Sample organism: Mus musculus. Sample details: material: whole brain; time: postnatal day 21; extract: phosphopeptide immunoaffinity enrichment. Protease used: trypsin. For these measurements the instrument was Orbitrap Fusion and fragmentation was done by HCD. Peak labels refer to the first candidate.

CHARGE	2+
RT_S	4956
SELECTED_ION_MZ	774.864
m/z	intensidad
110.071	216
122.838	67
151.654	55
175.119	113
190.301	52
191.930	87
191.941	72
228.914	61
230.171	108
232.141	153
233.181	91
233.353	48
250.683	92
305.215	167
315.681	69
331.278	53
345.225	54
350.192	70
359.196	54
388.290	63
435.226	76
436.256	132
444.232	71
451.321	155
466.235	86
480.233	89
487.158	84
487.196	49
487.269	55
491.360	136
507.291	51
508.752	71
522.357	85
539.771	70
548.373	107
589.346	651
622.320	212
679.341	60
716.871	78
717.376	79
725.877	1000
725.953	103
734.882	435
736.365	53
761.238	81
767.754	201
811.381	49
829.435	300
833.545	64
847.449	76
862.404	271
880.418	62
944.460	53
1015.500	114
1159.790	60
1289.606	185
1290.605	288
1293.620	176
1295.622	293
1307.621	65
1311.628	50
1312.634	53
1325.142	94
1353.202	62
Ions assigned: 175.119 y1 | 232.141 y2 | 345.225 y3 | 589.346 y5 | 436.256 b1 | 507.291 b2 | 622.320 b3 | 679.341 b4 | 736.365 b5 | 829.435 y9-H3PO4 | 944.460 y10-H3PO4 | 1015.500 y11-H3PO4 | 862.404 b7-H3PO4 | 725.877 p-H3PO4++ | 305.215 intact tag
Sequences that fit:
1) (tmtpro)-MADGGGS(ph)PFLGR, 0.99
Elemental formula: C57[13C]7H103N16[15N]2O22PS
Theoretical neutral mass: 1547.7128 Da
Explained intensity: 41%
From protein: Vinexin (Sorbs3, Q9R1Z8)
Position in protein: 406-417
Order taken from the database: G6-S7, P8-F9